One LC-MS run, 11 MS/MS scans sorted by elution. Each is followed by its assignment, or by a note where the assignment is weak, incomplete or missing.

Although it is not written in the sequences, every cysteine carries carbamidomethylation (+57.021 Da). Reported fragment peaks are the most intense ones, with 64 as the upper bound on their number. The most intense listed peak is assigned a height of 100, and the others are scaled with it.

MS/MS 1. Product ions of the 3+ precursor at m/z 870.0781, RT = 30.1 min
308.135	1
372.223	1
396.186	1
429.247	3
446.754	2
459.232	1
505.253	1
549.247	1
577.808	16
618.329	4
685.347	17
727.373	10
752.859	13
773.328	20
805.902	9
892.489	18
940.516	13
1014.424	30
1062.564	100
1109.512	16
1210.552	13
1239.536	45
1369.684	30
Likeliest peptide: GDRGENGSP[+15.9949]GAPGAP[+15.9949]GHP[+15.9949]GPP[+15.9949]GPVGPAGK
Certainty: 20%
Next best: GDRGENGSPGAP[+15.9949]GAP[+15.9949]GHP[+15.9949]GPP[+15.9949]GPVGPAGK, probability 15%
Explained peaks (best match): 372.223 is y4; 429.247 is y5; 892.489 is y10; 446.754 is y10^2; 1062.564 is y12; 1369.684 is y15; 685.347 is y15^2; 773.328 is b8; 1014.424 is b11; 1239.536 is b14; 308.135 is int. P[+15.9949]GH; 396.186 is int. P[+15.9949]GAPG

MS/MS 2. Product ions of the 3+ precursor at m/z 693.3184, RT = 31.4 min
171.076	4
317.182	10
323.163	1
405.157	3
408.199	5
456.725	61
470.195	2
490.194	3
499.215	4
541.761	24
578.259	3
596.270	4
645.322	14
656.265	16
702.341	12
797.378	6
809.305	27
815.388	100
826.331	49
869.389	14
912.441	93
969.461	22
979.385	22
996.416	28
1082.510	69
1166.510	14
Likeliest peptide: GLP[+15.9949]GP[+15.9949]P[+15.9949]GSNGNP[+15.9949]GPP[+15.9949]GPSGSP[+15.9949]GK
Certainty: 35%
Explained peaks: 317.182 is y3; 645.322 is y7; 323.163 is y7^2; 702.341 is y8; 815.388 is y9; 408.199 is y9^2; 912.441 is y10; 456.725 is y10^2; 969.461 is y11; 1082.510 is y12; 541.761 is y12^2; 869.389 is y19^2; 1166.510 is b13; 797.378 is y9-H2O; 171.076 is int. P[+15.9949]G; 499.215 is int. P[+15.9949]GPSGS

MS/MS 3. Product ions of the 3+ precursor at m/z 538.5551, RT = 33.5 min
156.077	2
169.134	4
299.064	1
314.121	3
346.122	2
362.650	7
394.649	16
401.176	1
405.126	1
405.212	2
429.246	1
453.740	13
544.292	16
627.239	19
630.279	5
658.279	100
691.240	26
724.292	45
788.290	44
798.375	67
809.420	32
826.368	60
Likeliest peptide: ERDEAGPAPPCM[+15.9949]MH
Certainty: 35%
Next best: ERDEAGPAPPCMM[+15.9949]H, probability 35%; ERDEAGPAPP[+15.9949]CMMH, probability 20%
Explained peaks (best match): 156.077 is y1; 691.240 is y5; 346.122 is y5^2; 788.290 is y6; 394.649 is y6^2; 401.176 is b3; 658.279 is b6; 826.368 is b8; 627.239 is y5-CH4SO; 314.121 is y5-CH4SO^2; 724.292 is y6-CH4SO; 362.650 is y6-CH4SO^2; 798.375 is a8; 405.126 is int. PCM[+15.9949]

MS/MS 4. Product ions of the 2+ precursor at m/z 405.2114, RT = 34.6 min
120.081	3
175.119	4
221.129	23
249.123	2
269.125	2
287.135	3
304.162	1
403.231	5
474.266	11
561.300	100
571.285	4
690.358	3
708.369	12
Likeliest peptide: TFSAVER
Certainty: 99%
Error: +0.4 ppm
Explained peaks: 175.119 is y1; 304.162 is y2; 403.231 is y3; 474.266 is y4; 561.300 is y5; 708.369 is y6; 249.123 is b2; 287.135 is y2-NH3; 690.358 is y6-H2O; 221.129 is a2; 120.081 is imm(F)

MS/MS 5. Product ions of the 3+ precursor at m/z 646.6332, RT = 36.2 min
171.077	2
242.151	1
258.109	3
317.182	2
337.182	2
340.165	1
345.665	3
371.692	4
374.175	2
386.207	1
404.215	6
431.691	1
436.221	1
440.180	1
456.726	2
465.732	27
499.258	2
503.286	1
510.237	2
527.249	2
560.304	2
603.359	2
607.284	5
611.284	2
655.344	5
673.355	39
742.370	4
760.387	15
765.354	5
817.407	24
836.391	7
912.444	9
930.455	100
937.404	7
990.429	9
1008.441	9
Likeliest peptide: DGPP[+15.9949]GPAGNTGAP[+15.9949]GSP[+15.9949]GVSGP[+15.9949]K
Certainty: 35%
Explained peaks: 317.182 is y3; 404.215 is y4; 503.286 is y5; 560.304 is y6; 673.355 is y7; 337.182 is y7^2; 760.387 is y8; 817.407 is y9; 930.455 is y10; 465.732 is y10^2; 440.180 is b5; 937.404 is b11; 1008.441 is b12; 242.151 is y2-H2O; 386.207 is y4-H2O; 655.344 is y7-H2O; 742.370 is y8-H2O; 371.692 is y8-H2O^2; 912.444 is y10-H2O; 456.726 is y10-H2O^2; 990.429 is b12-H2O; 171.077 is int. P[+15.9949]G; 258.109 is int. P[+15.9949]GS; 340.165 is int. PAGN; 436.221 is int. PP[+15.9949]GPA; 527.249 is int. P[+15.9949]GSP[+15.9949]GV

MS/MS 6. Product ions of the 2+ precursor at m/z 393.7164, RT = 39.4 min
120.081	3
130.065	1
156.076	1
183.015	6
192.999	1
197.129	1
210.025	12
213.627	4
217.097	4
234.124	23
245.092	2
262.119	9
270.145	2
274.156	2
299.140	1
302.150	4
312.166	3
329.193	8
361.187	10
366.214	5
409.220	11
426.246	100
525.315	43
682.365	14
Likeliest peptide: NFVPPGR
Certainty: 90%
Error: -0.2 ppm
Explained peaks: 329.193 is y3; 426.246 is y4; 213.627 is y4^2; 525.315 is y5; 262.119 is b2; 361.187 is b3; 312.166 is y3-NH3; 409.220 is y4-NH3; 245.092 is b2-NH3; 234.124 is a2; 197.129 is int. VP; 120.081 is imm(F)

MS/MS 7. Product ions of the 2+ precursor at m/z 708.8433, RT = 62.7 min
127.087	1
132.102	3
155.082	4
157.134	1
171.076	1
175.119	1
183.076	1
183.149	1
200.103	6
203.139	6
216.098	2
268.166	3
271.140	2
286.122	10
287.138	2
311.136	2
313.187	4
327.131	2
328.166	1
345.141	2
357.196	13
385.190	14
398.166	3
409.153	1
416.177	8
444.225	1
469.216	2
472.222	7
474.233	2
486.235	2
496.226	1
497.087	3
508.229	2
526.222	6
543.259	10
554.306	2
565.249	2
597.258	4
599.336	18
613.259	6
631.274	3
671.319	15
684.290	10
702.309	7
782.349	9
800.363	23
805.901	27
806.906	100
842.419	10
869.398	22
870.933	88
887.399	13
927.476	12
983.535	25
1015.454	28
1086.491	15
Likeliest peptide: GPMVSAQESQAQAI
Certainty: 99%
Error: +0.4 ppm
Explained peaks: 132.102 is y1; 203.139 is y2; 155.082 is b2; 286.122 is b3; 385.190 is b4; 472.222 is b5; 543.259 is b6; 671.319 is b7; 800.363 is b8; 887.399 is b9; 1015.454 is b10; 1086.491 is b11; 313.187 is y3-H2O; 782.349 is b8-H2O; 127.087 is a2; 357.196 is a4; 444.225 is a5; 271.140 is int. AQA; 287.138 is int. SAQ; 327.131 is int. QES-H2O; 345.141 is int. QES; 416.177 is int. SAQE

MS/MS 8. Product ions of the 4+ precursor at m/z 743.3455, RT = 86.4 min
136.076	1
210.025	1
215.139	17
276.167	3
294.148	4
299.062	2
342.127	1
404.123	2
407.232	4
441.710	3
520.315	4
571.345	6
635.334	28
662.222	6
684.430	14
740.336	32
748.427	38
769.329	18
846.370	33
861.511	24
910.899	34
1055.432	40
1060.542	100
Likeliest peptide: no reliable match

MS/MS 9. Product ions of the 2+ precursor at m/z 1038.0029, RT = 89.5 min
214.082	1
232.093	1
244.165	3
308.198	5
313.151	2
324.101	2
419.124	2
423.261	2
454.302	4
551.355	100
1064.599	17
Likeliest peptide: SGSVYCEEVDIDAVPPLPK
Certainty: 90%
Error: -0.8 ppm
Explained peaks: 244.165 is y2; 454.302 is y4; 551.355 is y5; 1064.599 is y10; 232.093 is b3; 214.082 is b3-H2O; 313.151 is b4-H2O; 308.198 is int. PPL; 324.101 is int. YC; 419.124 is int. CEE

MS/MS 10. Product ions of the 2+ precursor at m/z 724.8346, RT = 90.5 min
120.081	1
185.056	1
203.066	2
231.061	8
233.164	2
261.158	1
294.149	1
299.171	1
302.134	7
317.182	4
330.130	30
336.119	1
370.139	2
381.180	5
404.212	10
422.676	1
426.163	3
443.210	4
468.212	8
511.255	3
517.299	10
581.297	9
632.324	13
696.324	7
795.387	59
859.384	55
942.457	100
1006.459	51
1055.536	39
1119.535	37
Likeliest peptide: DDVLFYN[+0.9840]ISSM[+15.9949]K
Certainty: 99%
Error: +0.4 ppm
Explained peaks: 294.149 is y2; 381.180 is y3; 468.212 is y4; 581.297 is y5; 696.324 is y6; 859.384 is y7; 1006.459 is y8; 1119.535 is y9; 231.061 is b2; 330.130 is b3; 443.210 is b4; 317.182 is y3-CH4SO; 404.212 is y4-CH4SO; 517.299 is y5-CH4SO; 632.324 is y6-CH4SO; 795.387 is y7-CH4SO; 942.457 is y8-CH4SO; 1055.536 is y9-CH4SO; 203.066 is a2; 302.134 is a3; 233.164 is int. LF-CO; 261.158 is int. LF; 426.163 is int. FYN[+0.9840]; 120.081 is imm(F)

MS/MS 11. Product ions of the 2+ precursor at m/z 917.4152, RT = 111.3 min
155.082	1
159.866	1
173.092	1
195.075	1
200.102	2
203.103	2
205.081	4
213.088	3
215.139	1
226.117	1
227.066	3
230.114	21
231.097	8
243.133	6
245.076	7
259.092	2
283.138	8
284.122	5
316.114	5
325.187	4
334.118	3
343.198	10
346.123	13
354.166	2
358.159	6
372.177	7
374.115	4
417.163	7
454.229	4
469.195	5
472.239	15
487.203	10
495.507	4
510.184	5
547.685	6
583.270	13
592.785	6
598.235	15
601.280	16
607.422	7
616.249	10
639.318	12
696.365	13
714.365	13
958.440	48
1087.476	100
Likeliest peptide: TQLEELEDELQATEDA
Certainty: 99%
Error: -0.3 ppm
Explained peaks: 205.081 is y2; 230.114 is b2; 343.198 is b3; 472.239 is b4; 601.280 is b5; 714.365 is b6; 958.440 is b8; 1087.476 is b9; 316.114 is y3-H2O; 417.163 is y4-H2O; 213.088 is b2-NH3; 325.187 is b3-H2O; 454.229 is b4-H2O; 583.270 is b5-H2O; 155.082 is int. AT-H2O; 173.092 is int. AT; 200.102 is int. QA; 203.103 is int. TE-CO; 215.139 is int. LE-CO; 227.066 is int. ED-H2O; 231.097 is int. TE; 243.133 is int. LE; 245.076 is int. ED; 259.092 is int. EE; 346.123 is int. TED; 354.166 is int. LEE-H2O; 358.159 is int. LED; 372.177 is int. LEE; 487.203 is int. ELED

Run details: Organism(s): Homo sapiens. Decellularized tissue sections; ECM enriched, solubilized in 8 M urea, reduced, alkylated, Lys-C and trypsin digested; label-free nanoUPLC-MS/MS (Orbitrap), Mascot search. Sample details: clinical group: ovarian cancer metastasis; extract: ECM enrichment, urea solubilization, trypsin digest. The protease here was trypsin. The instrument in this experiment was Q Exactive.